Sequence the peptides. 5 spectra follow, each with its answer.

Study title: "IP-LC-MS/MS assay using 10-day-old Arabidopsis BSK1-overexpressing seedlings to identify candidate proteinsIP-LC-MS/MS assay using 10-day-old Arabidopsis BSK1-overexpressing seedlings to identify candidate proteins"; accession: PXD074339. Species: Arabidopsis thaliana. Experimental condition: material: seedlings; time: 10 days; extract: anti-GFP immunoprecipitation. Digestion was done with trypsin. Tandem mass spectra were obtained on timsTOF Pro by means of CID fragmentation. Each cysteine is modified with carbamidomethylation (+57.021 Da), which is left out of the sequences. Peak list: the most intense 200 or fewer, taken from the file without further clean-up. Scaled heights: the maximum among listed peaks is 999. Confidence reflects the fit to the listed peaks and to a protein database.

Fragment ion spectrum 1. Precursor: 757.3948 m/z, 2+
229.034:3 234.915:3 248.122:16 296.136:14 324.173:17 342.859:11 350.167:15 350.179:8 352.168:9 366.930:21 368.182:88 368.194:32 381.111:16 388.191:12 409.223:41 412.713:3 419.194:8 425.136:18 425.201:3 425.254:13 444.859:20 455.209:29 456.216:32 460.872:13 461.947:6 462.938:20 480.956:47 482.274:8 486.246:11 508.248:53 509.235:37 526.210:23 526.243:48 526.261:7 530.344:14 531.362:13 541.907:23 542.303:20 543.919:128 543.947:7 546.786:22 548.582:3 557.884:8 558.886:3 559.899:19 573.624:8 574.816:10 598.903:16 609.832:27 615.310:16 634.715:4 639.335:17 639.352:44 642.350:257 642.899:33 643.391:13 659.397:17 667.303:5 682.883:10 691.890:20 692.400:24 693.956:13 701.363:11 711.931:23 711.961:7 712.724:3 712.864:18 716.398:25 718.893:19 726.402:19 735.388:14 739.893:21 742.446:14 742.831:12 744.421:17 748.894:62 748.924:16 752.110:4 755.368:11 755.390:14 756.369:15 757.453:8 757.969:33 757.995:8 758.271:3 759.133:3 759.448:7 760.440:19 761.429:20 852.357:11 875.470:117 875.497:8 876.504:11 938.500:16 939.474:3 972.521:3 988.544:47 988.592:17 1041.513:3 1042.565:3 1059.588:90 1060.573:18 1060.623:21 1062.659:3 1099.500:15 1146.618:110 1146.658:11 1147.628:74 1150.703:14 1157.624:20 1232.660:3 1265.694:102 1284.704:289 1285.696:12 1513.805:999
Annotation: 530.344 = y4, 659.397 = y5 +E, 760.440 = y6 +T, 875.470 = y7 +D, 988.544 = y8 +L, 1059.588 = y9 +A, 1146.618 = y10 +S, 642.350 = y11(2+) +H, 691.890 = y12(2+) +V, 368.182 = b3 +MVH, 455.209 = b4 +S, 526.243 = b5 +A, 639.335 = b6 +L, 1042.565 = y9-NH3, 1265.694 = y11-H2O, 682.883 = y12-H2O(2+), 350.167 = b3-H2O, 508.248 = b5-H2O, 748.894 = prec-NH3(2+), 296.136 = int HSA, 409.223 = int HSAL, 1147.628 = y10 13C
Ranking:
1. MVHSALDTENKIR, 99%
PTMs: none
Molecular formula: C63H108N20O21S
Precursor mass error: +2.1 ppm
Taxon: Arabidopsis thaliana

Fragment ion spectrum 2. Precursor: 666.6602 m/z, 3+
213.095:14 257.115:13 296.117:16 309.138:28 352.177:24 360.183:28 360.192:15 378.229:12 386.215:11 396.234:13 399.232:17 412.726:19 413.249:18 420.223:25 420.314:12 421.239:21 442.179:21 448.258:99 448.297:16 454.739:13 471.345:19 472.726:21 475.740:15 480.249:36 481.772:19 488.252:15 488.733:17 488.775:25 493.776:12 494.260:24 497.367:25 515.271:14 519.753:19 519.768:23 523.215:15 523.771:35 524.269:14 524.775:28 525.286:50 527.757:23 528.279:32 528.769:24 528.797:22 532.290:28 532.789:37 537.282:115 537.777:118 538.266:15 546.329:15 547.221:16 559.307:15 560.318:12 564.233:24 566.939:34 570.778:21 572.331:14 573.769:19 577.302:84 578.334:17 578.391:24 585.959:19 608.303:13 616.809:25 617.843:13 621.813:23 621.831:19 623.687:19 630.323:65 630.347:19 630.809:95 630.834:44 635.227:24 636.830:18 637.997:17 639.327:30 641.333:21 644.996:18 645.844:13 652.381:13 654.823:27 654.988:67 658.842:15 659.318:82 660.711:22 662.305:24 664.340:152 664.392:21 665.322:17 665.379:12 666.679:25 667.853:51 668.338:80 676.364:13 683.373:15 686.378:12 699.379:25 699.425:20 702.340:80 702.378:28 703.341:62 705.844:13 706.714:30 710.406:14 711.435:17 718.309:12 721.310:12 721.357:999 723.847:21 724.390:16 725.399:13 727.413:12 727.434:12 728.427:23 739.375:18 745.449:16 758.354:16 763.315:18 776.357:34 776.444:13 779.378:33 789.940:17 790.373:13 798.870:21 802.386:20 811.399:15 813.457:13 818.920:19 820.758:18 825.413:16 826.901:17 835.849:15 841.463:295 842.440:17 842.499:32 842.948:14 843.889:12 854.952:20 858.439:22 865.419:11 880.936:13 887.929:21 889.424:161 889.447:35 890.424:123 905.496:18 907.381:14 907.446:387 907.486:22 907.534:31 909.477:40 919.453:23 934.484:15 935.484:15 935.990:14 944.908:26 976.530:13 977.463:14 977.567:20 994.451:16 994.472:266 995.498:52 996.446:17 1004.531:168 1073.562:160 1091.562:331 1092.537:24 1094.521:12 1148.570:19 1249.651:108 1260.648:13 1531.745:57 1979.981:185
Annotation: 448.258 = y4, 577.302 = y5 +E, 664.340 = y6 +S, 721.357 = y7 +G, 907.446 = y8 +W, 994.472 = y9 +S, 727.413 = b7, 841.463 = b8 +N, 421.239 = b8(2+), 1004.531 = b9 +Y, 1091.562 = b10 +S, 639.327 = b11(2+) +W, 811.399 = b15(2+), 360.192 = y3-NH3, 352.177 = y7-H2O(2+), 889.424 = y8-H2O, 488.733 = y9-H2O(2+), 652.381 = b6-H2O, 412.726 = b8-NH3(2+), 494.260 = b9-NH3(2+), 1073.562 = b10-H2O, 537.282 = b10-H2O(2+), 537.777 = b10-NH3(2+), 630.323 = b11-H2O(2+), 630.809 = b11-NH3(2+), 659.318 = b12-NH3(2+), 802.386 = b15-H2O(2+), 699.425 = a7, 976.530 = a9, 890.424 = y8-H2O 13C
Ranking:
1. ALRLDTGNYSWGSEATTR, 90%
PTMs: none
Molecular formula: C85H132N26O30
Precursor mass error: -0.7 ppm
Taxon: Arabidopsis thaliana

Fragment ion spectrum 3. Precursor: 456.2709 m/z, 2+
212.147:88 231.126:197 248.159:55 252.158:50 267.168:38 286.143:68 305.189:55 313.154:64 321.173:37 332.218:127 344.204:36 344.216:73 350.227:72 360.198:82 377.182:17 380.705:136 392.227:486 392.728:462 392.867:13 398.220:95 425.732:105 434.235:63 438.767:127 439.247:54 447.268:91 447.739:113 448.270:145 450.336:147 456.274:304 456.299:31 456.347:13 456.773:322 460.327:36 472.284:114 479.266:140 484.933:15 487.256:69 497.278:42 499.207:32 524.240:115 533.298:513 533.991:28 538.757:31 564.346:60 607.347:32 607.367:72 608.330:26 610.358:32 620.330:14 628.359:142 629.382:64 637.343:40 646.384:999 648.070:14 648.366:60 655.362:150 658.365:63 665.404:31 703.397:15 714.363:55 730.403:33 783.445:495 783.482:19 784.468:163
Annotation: 248.159 = y2 +TK, 305.189 = y3 +G, 434.235 = y4 +E, 533.298 = y5 +V, 646.384 = y6 +I, 783.445 = y7 +H, 392.227 = y7(2+), 607.367 = b5, 447.268 = prec-H2O(2+), 456.274 = prec(2+), 286.143 = int VEG, 479.266 = int HIVE, 392.728 = y7(2+) 13C, 456.773 = prec(2+) 13C
Ranking:
1. KHIVEGTK, 98%
PTMs: none
Molecular formula: C40H70N12O12
Precursor mass error: +4.0 ppm
Taxon: Arabidopsis thaliana

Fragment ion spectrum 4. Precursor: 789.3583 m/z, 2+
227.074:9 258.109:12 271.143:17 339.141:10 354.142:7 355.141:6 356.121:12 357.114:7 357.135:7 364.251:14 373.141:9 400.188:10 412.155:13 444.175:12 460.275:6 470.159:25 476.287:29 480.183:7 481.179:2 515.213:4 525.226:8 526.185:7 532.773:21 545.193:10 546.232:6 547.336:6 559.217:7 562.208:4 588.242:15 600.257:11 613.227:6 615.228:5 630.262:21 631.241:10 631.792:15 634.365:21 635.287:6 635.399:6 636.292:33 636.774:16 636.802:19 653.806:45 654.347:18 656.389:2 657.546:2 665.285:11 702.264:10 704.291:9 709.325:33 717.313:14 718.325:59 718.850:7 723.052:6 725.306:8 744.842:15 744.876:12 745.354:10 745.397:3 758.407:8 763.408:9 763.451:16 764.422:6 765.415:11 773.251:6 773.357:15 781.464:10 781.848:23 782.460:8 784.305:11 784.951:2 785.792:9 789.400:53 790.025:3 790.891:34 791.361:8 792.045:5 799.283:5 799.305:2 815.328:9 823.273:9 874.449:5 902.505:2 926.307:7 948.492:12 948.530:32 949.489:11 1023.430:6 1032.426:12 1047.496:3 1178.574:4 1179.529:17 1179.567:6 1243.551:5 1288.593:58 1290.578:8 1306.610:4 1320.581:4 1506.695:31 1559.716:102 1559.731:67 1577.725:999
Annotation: 476.287 = y4, 547.336 = y5 +A, 634.365 = y6 +S, 763.408 = y7 +E, 948.492 = y9 +GQ, 1306.610 = y12 +QDD, 653.806 = y12(2+), 718.325 = y13(2+) +E, 1506.695 = y14 +A, 400.188 = b4, 515.213 = b5 +D, 815.328 = b8 +DGQ, 745.397 = y7-H2O, 874.449 = y8-NH3, 1288.593 = y12-H2O, 709.325 = y13-H2O(2+), 744.842 = y14-H2O(2+), 613.227 = b6-NH3, 1577.725 = prec, 949.489 = y9 13C
Ranking:
1. AAEQDDGQESANKSK, 90%
PTMs: none
Molecular formula: C61H100N20O29
Precursor mass error: +3.5 ppm

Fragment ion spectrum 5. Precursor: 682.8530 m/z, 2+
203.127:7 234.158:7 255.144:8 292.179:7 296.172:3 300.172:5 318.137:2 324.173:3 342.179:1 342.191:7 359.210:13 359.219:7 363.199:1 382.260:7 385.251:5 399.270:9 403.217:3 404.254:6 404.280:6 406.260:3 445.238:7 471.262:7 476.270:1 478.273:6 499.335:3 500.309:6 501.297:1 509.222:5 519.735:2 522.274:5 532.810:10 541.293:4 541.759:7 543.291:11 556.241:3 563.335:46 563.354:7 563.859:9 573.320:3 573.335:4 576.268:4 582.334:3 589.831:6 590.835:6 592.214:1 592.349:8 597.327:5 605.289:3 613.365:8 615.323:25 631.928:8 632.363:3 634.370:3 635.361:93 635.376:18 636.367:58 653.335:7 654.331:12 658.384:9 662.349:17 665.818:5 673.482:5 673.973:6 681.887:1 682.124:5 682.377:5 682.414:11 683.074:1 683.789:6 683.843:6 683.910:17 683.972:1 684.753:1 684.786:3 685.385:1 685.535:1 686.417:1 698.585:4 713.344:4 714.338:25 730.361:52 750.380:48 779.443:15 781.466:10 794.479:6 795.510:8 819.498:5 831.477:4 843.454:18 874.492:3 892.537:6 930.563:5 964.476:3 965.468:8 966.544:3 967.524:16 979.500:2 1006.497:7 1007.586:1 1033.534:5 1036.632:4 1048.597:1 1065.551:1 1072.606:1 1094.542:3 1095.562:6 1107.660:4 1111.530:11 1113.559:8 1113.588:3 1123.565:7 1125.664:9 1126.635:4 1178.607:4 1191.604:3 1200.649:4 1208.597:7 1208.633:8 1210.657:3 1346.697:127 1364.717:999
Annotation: 359.210 = y3 +SPR, 522.274 = y4 +Y, 635.361 = y5 +L, 750.380 = y6 +D, 964.476 = y8 +VD, 1111.530 = y9 +F, 1208.597 = y10 +P, 500.309 = b4, 615.323 = b5 +D, 730.361 = b6 +D, 843.454 = b7 +L, 1006.497 = b8 +Y, 255.144 = y2-NH3, 342.179 = y3-NH3, 1094.542 = y9-NH3, 597.327 = b5-H2O, 713.344 = b6-NH3, 636.367 = y5 13C
Ranking:
1. RPFVDDLYSPR, 90%
PTMs: none
Molecular formula: C62H93N17O18
Precursor mass error: +2.2 ppm